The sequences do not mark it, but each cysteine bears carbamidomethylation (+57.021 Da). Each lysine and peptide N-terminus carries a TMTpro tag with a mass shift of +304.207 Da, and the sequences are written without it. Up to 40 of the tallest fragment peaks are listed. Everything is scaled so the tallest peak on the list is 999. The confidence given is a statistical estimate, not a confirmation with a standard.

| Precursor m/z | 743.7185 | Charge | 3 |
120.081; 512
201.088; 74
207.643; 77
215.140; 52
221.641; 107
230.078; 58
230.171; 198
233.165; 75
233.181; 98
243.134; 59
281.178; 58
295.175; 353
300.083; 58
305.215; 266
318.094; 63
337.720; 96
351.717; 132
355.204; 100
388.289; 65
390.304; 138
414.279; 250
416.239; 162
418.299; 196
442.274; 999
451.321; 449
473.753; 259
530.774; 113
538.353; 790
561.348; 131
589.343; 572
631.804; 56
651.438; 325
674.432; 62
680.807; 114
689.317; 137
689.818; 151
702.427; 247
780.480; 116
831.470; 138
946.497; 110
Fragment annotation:
120.081 F immonium
201.088 int. AE
215.140 int. LE-28
221.641 b1(2+)
230.078 int. DN
243.134 int. LE
295.175 b2(2+)
300.083 int. SDD-18
305.215 cleaved tag
318.094 int. SDD
351.717 b3(2+)
414.279 a1
416.239 b4(2+)
442.274 b1
451.321 y1
473.753 b5(2+)
530.774 b6(2+)
538.353 y2
561.348 a2
589.343 b2
631.804 b8(2+)
651.438 y3
674.432 a3
680.807 b9-17(2+)
689.317 b9(2+)
689.818 b9(2+) iso1
702.427 b3
780.480 y4
831.470 b4
946.497 b5
Assignment: HFLEDNSDDAELSK at M+1
Probability: 90%
Modifications: only the fixed ones | Calculated monoisotopic mass: 2227.1254 Da | Bond coverage: 12 of 13 | Precursor neutral mass: 2228.134 Da (M+1 peak)

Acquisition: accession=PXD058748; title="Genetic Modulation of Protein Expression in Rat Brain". This one is from Rattus norvegicus. Experimental condition: material: whole brain. Enzyme: trypsin. For these measurements the instrument was Orbitrap Fusion and fragmentation was done by HCD.